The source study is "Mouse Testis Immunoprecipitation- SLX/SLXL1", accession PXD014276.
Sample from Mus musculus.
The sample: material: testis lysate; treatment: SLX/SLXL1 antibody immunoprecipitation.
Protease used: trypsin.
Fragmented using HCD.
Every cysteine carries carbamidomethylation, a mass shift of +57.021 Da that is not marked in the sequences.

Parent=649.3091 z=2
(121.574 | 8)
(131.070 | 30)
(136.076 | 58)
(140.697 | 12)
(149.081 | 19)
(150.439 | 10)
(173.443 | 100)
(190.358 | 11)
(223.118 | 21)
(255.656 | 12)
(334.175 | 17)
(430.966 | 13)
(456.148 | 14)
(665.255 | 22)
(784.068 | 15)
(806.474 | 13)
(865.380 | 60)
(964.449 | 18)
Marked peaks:
immonium Y 136.076
b3 334.175
y5 665.255
y7 865.380
y8 964.449
Best hit: LGYVSLCDNEK
Estimated confidence: 90%
Calculated monoisotopic mass: 1296.6020 Da
Mass error: +1.3 ppm
Cleavages seen: 3 of 10
Species: Mus musculus
Neutral mass: 1296.604 Da
Residues whose order the peaks leave open: L1-Y3, S5-L6, C7-K11